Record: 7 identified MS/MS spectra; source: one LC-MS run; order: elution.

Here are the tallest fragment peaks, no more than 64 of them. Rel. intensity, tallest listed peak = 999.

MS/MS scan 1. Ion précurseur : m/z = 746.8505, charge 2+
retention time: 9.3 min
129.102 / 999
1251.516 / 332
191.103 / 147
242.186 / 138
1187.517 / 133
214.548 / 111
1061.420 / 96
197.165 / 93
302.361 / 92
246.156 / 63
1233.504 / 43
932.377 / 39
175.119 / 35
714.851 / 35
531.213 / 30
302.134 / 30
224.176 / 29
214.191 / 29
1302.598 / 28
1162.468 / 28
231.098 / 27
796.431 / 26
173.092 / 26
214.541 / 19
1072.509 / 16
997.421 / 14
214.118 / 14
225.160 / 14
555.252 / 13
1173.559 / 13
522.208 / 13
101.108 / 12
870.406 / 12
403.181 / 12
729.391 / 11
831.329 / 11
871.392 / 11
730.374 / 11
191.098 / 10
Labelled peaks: 191.103 = y2 +TA | 1251.516 = y11 | 242.186 = b2 +KI | 796.431 = b7 | 1072.509 = b9 +M[Oxidation]E | 1173.559 = b10 +T | 1302.598 = b11 +E | 173.092 = y2-H2O | 302.134 = y3-H2O | 403.181 = y4-H2O | 1187.517 = y11-CH4SO | 1233.504 = y11-H2O | 224.176 = b2-H2O | 225.160 = b2-NH3 | 101.108 = a1 | 214.191 = a2 | 714.851 = precursor-CH4SO 2+ | 555.252 = internal PARDD
Matches:
#1 KIPARDDM[Oxidation]ETETA (high)
PTMs: oxidation on M8
Error: -0.7 ppm

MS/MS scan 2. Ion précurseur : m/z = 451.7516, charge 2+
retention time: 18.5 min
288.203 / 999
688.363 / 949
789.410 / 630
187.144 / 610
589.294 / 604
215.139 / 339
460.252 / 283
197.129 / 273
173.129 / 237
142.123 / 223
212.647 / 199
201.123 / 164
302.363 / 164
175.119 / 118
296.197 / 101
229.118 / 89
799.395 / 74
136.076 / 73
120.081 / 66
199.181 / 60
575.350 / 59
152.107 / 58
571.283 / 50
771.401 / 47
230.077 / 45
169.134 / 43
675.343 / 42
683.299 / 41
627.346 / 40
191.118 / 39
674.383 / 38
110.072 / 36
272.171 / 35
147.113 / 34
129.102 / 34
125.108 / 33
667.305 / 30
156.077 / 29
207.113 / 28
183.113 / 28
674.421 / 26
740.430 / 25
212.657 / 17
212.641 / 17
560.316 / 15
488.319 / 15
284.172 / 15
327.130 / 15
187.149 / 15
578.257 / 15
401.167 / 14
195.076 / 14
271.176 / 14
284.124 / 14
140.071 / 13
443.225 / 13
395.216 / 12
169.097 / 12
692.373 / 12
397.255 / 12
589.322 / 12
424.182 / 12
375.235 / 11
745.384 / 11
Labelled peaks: 175.119 = y1 +R | 288.203 = y2 +L | 460.252 = y4 +GD | 589.294 = y5 +E | 688.363 = y6 +V | 789.410 = y7 +T | 215.139 = b2 +IT | 271.176 = y2-NH3 | 443.225 = y4-NH3 | 571.283 = y5-H2O | 771.401 = y7-H2O | 197.129 = b2-H2O | 296.197 = b3-H2O | 187.144 = a2 | 173.129 = internal TV-CO | 183.113 = internal TV-H2O | 201.123 = internal TV | 229.118 = internal VE | 401.167 = internal VEGD
Matches:
#1 ITVEGDLR (very high)
PTMs: none
Error: +1.9 ppm
Protein match: Small ribosomal subunit protein uS13 (rpsM, Q5ZYM1)
Protein's organism: Legionella pneumophila

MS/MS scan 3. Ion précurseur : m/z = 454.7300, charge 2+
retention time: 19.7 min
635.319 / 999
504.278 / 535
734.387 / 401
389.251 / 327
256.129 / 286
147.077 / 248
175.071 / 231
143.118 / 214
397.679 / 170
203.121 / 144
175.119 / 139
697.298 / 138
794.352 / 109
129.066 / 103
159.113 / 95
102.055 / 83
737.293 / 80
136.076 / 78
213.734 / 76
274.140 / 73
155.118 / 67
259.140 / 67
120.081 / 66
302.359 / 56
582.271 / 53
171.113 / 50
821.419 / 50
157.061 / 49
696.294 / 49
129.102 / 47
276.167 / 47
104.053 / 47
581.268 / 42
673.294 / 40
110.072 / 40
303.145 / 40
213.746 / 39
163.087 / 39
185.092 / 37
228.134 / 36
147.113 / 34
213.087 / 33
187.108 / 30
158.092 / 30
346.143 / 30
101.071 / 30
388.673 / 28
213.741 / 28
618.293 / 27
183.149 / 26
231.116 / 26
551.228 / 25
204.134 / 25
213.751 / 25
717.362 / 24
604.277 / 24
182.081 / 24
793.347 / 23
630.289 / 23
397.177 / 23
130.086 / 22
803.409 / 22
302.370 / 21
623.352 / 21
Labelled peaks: 175.119 = y1 +R | 276.167 = y2 +T | 389.251 = y3 +I | 504.278 = y4 +D | 635.319 = y5 +M | 734.387 = y6 +V | 821.419 = y7 +S | 175.071 = b2 +SS | 274.140 = b3 +V | 158.092 = y1-NH3 | 259.140 = y2-NH3 | 618.293 = y5-NH3 | 717.362 = y6-NH3 | 803.409 = y7-H2O | 157.061 = b2-H2O | 256.129 = b3-H2O | 147.077 = a2 | 159.113 = internal SV-CO | 187.108 = internal SV | 203.121 = internal VM-CO | 231.116 = internal VM | 346.143 = internal VMD | 104.053 = imm. M
Matches:
#1 SSVMDITR (very high)
PTMs: none
Error: +2.3 ppm

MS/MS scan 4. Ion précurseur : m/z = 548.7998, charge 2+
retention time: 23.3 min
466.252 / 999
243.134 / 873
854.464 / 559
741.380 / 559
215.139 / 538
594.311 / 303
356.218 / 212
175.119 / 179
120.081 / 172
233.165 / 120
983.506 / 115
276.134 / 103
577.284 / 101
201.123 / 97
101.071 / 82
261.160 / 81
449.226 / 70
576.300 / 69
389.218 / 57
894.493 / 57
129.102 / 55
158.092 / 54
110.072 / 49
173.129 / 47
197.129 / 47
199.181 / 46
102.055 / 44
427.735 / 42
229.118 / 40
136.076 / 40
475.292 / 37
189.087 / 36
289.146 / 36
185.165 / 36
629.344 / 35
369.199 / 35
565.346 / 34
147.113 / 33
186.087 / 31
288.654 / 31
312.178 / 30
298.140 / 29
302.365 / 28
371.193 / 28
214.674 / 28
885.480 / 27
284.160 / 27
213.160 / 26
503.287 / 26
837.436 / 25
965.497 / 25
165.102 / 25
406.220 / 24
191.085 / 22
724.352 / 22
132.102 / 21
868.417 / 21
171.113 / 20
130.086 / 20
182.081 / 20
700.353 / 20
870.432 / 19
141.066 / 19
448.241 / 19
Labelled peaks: 175.119 = y1 +R | 312.178 = y2 +H | 369.199 = y3 +G | 466.252 = y4 +P | 594.311 = y5 +Q | 741.380 = y6 +F | 371.193 = y6 2+ | 854.464 = y7 +L | 427.735 = y7 2+ | 983.506 = y8 +E | 243.134 = b2 +LE | 356.218 = b3 +L | 503.287 = b4 +F | 158.092 = y1-NH3 | 448.241 = y4-H2O | 449.226 = y4-NH3 | 577.284 = y5-NH3 | 289.146 = y5-NH3 2+ | 724.352 = y6-NH3 | 837.436 = y7-NH3 | 965.497 = y8-H2O | 215.139 = a2 | 475.292 = a4 | 233.165 = internal LF-CO | 261.160 = internal LF | 276.134 = internal FQ | 389.218 = internal LFQ | 101.071 = imm. Q | 102.055 = imm. E | 110.072 = imm. H | 120.081 = imm. F
Matches:
#1 LELFQPGHR (very high)
PTMs: none
Error: +2.3 ppm

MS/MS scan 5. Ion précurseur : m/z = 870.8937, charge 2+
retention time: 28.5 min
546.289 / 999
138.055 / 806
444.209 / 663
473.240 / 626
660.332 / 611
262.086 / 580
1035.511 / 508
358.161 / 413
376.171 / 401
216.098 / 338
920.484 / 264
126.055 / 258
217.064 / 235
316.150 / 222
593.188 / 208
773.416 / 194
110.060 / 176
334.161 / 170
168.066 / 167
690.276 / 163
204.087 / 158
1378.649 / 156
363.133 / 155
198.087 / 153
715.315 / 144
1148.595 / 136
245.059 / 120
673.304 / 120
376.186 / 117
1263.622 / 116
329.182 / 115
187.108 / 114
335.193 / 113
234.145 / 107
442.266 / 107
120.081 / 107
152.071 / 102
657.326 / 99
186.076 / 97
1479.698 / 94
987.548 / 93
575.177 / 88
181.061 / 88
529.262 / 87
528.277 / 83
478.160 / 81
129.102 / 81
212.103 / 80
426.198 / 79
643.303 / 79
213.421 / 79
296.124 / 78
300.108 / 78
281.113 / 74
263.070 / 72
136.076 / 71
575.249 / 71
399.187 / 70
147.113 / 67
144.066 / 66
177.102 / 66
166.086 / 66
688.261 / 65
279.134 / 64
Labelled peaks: 147.113 = y1 +K | 234.145 = y2 +S | 335.193 = y3 +T | 546.289 = y5 +PN | 660.332 = y6 +N | 773.416 = y7 +I | 920.484 = y8 +F | 1035.511 = y9 +D | 1148.595 = y10 +I | 1263.622 = y11 +D | 1378.649 = y12 +D | 1479.698 = y13 +T | 262.086 = b2 +M[Oxidation]N | 363.133 = b3 +T | 478.160 = b4 +D | 593.188 = b5 +D | 129.102 = y1-H2O | 528.277 = y5-H2O | 529.262 = y5-NH3 | 643.303 = y6-NH3 | 198.087 = b2-CH4SO | 245.059 = b2-NH3 | 575.177 = b5-H2O | 688.261 = b6-H2O | 212.103 = internal NP | 216.098 = internal NT | 376.186 = internal IDF | 120.081 = imm. F
Matches:
#1 M[Oxidation]NTDDIDFINPNTSK (very high)
PTMs: oxidation on M1
Error: +3.2 ppm
Protein match: Transmembrane protein (JBJ86_12135, A0AAN5PI78)
Protein's organism: Legionella pneumophila

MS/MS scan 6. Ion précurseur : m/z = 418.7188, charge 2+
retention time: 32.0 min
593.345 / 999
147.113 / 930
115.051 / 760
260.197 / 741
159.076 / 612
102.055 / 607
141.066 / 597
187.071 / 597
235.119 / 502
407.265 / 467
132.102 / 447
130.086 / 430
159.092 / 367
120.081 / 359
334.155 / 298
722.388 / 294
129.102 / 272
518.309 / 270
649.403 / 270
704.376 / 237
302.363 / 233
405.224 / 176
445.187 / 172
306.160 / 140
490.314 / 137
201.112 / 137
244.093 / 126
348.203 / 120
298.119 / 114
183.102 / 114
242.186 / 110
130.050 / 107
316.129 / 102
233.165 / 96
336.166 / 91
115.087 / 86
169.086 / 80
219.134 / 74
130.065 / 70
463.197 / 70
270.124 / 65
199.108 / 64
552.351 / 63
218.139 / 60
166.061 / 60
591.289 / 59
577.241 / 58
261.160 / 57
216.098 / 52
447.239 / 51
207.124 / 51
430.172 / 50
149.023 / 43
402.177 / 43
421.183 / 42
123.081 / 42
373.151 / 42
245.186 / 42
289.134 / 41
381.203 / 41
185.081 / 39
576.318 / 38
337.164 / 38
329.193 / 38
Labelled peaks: 147.113 = y1 +K | 260.197 = y2 +L | 407.265 = y3 +F | 593.345 = y4 +W | 722.388 = y5 +E | 115.051 = b2 +GG | 244.093 = b3 +E | 430.172 = b4 +W | 577.241 = b5 +F | 129.102 = y1-H2O | 130.086 = y1-NH3 | 242.186 = y2-H2O | 576.318 = y4-NH3 | 704.376 = y5-H2O | 381.203 = y6-H2O 2+ | 216.098 = a3 | 402.177 = a4 | 159.076 = internal GE-CO | 187.071 = internal GE | 233.165 = internal FL-CO | 261.160 = internal FL | 298.119 = internal EW-H2O | 306.160 = internal WF-CO | 316.129 = internal EW | 334.155 = internal WF | 373.151 = internal GEW | 445.187 = internal EWF-H2O | 447.239 = internal WFL | 463.197 = internal EWF | 102.055 = imm. E | 120.081 = imm. F | 159.092 = imm. W
Matches:
#1 GGEWFLK (very high)
PTMs: none
Error: +0.2 ppm

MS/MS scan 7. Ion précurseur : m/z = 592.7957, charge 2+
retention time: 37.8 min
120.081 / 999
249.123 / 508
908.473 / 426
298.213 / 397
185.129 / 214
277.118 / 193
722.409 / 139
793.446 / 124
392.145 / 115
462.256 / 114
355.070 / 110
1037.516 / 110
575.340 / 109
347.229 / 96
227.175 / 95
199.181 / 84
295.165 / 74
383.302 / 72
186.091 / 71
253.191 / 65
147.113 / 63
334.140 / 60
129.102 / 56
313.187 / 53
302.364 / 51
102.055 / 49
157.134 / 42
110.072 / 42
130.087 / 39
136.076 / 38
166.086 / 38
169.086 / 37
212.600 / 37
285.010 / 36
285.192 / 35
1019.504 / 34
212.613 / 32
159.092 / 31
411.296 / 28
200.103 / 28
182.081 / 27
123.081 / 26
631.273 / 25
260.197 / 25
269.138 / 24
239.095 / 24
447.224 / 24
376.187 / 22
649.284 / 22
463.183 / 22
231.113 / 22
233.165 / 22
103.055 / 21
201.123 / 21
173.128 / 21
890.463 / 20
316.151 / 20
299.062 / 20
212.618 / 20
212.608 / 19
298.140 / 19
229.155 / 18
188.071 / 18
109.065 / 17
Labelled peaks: 147.113 = y1 +K | 260.197 = y2 +L | 347.229 = y3 +S | 462.256 = y4 +D | 575.340 = y5 +I | 722.409 = y6 +F | 793.446 = y7 +A | 908.473 = y8 +D | 1037.516 = y9 +E | 277.118 = b2 +FE | 392.145 = b3 +D | 463.183 = b4 +A | 129.102 = y1-H2O | 130.087 = y1-NH3 | 890.463 = y8-H2O | 1019.504 = y9-H2O | 249.123 = a2 | 173.128 = internal SL-CO | 201.123 = internal SL | 298.140 = internal IDS-H2O | 316.151 = internal IDS | 334.140 = internal DAF | 376.187 = internal FID | 447.224 = internal DAFI | 102.055 = imm. E | 120.081 = imm. F
Matches:
#1 FEDAFIDSLK (very high)
PTMs: none
Error: +0.6 ppm

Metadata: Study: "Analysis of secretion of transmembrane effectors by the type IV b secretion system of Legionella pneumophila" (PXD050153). Sample: Legionella pneumophila. Proteins were cut into peptides with trypsin. Instrument: Q Exactive (fragmentation by HCD).